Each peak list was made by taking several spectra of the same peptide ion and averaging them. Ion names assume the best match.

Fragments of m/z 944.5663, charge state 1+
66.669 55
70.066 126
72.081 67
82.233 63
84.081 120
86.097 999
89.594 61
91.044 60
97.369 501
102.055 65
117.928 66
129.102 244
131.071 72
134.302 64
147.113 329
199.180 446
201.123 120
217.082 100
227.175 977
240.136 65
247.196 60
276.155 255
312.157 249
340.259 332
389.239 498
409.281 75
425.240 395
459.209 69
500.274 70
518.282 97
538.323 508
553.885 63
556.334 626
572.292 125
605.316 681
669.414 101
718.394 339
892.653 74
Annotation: 147.113: y1, 276.155: y2, 389.239: y3, 518.282: y4, 605.316: y5, 718.394: y6, 227.175: b2, 340.259: b3, 556.334: b5, 669.414: b6, 129.102: y1-18, 500.274: y4-18, 409.281: b4-18, 538.323: b5-18, 199.180: a2, 201.123: int. IS, 217.082: int. SE, 459.209: int. SELE, 84.081: imm. K-17, 86.097: imm. L/I, 102.055: imm. E
Sequences that fit:
1) IIISELEK | 99%
Explained intensity: 77%; Protein: GTPase ObgE/CgtA (obgE, P42641); Location: 261-268; Species: Escherichia coli

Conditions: Material from Escherichia coli was analysed. Fragmentation | HCD.